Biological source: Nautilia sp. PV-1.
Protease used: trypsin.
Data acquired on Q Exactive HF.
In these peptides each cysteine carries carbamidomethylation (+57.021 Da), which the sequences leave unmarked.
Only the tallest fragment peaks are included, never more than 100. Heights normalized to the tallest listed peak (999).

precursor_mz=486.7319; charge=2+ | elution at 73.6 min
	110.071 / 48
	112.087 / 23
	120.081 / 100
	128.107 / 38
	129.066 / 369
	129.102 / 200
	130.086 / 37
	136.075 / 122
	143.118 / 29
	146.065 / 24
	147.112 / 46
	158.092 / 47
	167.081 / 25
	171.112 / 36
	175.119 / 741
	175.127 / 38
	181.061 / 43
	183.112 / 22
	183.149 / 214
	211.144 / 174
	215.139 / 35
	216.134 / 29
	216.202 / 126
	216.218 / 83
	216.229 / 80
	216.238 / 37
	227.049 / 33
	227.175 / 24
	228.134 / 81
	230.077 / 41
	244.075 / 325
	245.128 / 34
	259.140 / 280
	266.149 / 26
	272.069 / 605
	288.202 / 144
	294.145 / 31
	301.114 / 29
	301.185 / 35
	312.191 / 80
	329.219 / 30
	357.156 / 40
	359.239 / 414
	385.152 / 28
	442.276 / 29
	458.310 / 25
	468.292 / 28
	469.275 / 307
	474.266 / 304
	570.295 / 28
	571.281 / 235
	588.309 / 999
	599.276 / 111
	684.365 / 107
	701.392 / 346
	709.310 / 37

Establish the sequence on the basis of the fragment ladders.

The precursor is at m/z 486.7319, its charge is 2+, and its neutral mass is 971.449 Da.

y series | from C-terminus | start H2O + H+ (19.018):
y1 175.119: +156.101 = R
y2 288.202: +113.083 = L/I
y3 359.239: +71.037 = A
y4 474.266: +115.027 = D
y5 588.309: +114.043 = N
y6 701.392: +113.083 = L/I
Last y -> MH+ (whole peptide): 271.06 = an unassigned stretch

From the N-terminus, the b series, with one proton (1.007) as its origin:
b ion 272.069: +271.062 = an unassigned stretch
b ion 385.152: +113.083 = L/I

That gives {271.062}LNDALR; these steps do not settle the rest. Read L as L or I.

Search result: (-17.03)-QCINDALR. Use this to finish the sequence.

The gap of 271.062 is (-17.03)-QC(+57.02), calculated 271.063.
Calculated mass 971.449 Da; observed 971.449 Da.

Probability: 0.99
Peak labels:
imm R-NH3: 112.087
y1-NH3: 158.092
y1: 175.119
int IN: 228.134
int ND: 230.077
a2: 244.075
b2: 272.069
y2: 288.202
int NDA: 301.114
a3: 357.156
y3: 359.239
b3: 385.152
y4: 474.266
y5-H2O: 570.295
y5-NH3: 571.281
y5: 588.309
y6-NH3: 684.365
y6: 701.392